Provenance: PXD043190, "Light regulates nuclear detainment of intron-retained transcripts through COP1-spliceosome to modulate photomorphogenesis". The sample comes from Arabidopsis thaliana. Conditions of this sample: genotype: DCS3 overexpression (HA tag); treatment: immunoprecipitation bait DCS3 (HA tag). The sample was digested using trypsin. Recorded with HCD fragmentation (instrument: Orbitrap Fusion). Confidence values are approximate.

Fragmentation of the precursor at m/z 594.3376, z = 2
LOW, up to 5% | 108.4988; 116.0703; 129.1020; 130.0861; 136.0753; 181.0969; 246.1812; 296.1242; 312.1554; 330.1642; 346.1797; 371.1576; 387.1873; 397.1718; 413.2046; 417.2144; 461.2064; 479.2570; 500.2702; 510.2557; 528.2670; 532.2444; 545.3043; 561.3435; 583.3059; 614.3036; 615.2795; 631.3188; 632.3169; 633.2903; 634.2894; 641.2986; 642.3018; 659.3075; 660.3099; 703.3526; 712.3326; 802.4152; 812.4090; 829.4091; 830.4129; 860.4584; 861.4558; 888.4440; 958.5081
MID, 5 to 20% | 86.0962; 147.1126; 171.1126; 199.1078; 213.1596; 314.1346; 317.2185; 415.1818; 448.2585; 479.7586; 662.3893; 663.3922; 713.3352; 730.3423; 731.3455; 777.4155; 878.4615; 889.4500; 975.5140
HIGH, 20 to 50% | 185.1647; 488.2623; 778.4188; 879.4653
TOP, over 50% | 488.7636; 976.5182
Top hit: VLPTDTIMAVK (very high)
Mods: none | Elemental formula: C53H94N12O16S | Precursor mass error: -2.1 ppm | Share of listed intensity explained: 40% | Backbone bonds with an ion: 9 of 10 | Order taken from the database: V1-L2
Assigned peaks: 86.10 Imm-L/I; 129.10 y1-H2O; 130.09 y1-NH3; 147.11 y1; 185.16 a2; 213.16 b2; 246.18 y2; 296.12 internal PTD-H2O; 312.16 internal DTI-H2O; 314.13 internal PTD; 317.22 y3; 330.16 internal DTI; 346.18 internal TIM; 415.18 internal PTDT; 417.21 internal TIMA; 448.26 y4; 461.21 internal DTIM; 479.26 y9-H2O++; 488.26 y9++; 528.27 internal PTDTI; 561.34 y5; 659.31 internal PTDTIM; 662.39 y6; 777.42 y7; 860.46 y8-H2O; 878.46 y8; 975.51 y9